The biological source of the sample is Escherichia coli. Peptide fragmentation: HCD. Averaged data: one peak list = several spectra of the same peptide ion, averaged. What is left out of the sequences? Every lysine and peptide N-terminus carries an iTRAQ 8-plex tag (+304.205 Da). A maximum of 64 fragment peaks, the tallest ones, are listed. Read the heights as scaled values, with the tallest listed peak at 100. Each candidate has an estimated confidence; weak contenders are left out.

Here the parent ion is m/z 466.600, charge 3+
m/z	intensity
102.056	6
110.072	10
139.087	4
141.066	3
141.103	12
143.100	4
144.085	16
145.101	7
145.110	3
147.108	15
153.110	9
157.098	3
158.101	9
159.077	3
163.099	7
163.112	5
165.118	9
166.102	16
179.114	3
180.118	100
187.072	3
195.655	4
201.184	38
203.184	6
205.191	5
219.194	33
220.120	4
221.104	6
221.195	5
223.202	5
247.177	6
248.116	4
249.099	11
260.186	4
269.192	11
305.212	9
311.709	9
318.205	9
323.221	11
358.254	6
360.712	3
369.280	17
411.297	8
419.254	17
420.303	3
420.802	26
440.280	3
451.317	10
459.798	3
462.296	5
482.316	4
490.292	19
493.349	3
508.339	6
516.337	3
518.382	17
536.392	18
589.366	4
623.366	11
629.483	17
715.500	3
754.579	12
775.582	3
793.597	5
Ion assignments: 451.317 y1 +K, 508.339 y2 +G, 623.366 y3 +N(deam), 419.254 b1 +N, 490.292 b2 +A, 589.366 b3 +V, 462.296 a2, 102.056 immonium E, 305.212 tag ion
Peptide call: NAVGEN(deam)GK (very likely, 90%)
Modified residues: deamidation on N6 | Theoretical neutral mass: 1396.7772 Da | Protein: Periplasmic beta-glucosidase (bglX, P33363) | Protein positions: 448-455 | Order taken from the database: G4-E5